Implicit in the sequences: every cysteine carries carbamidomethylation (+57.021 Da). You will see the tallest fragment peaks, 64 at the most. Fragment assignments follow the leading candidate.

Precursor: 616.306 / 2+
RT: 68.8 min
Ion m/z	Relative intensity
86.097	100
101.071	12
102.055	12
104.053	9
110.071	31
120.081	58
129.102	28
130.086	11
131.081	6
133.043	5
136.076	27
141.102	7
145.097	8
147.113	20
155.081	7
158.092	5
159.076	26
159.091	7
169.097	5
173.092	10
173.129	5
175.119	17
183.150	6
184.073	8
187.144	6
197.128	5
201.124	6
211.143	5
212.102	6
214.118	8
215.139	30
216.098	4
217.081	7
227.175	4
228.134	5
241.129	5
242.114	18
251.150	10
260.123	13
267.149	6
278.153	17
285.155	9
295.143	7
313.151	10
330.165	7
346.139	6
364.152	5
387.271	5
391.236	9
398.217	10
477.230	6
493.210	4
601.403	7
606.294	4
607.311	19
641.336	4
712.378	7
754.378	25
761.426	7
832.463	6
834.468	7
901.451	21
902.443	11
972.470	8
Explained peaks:
- 147.113: y1 +K
- 278.153: y2 +M
- 391.236: y3 +L
- 607.311: y5 +SE
- 754.378: y6 +F
- 901.451: y7 +F
- 159.076: b2 +TG
- 260.123: b3 +T
- 129.102: y1-H2O
- 130.086: y1-NH3
- 242.114: b3-H2O
- 313.151: b4-H2O
- 131.081: a2
- 145.097: int TA-CO
- 155.081: int TA-H2O
- 173.092: int TA
- 217.081: int SE
- 267.149: int FF-CO
- 295.143: int FF
- 330.165: int SEL
- 346.139: int FSE-H2O
- 364.152: int FSE
- 477.230: int FSEL
- 86.097: immonium L/I
- 102.055: immonium E
- 104.053: immonium M
- 120.081: immonium F
Best hit: TGTAFFSELMK [99%]
PTMs: none | Cleavages seen: 8 of 10 | Organism: Ovis aries | Neutral mass: 1230.597 Da | Cleavage: one end was not made by the enzyme | Order not fixed by the main ion series: T1-G2, S7-E8

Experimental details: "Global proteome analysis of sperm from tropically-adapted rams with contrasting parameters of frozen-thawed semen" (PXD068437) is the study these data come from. The sample analysed here came from Ovis aries. The sample: strain: hair sheep. Proteolytic enzyme: trypsin. Run on Q Exactive Plus.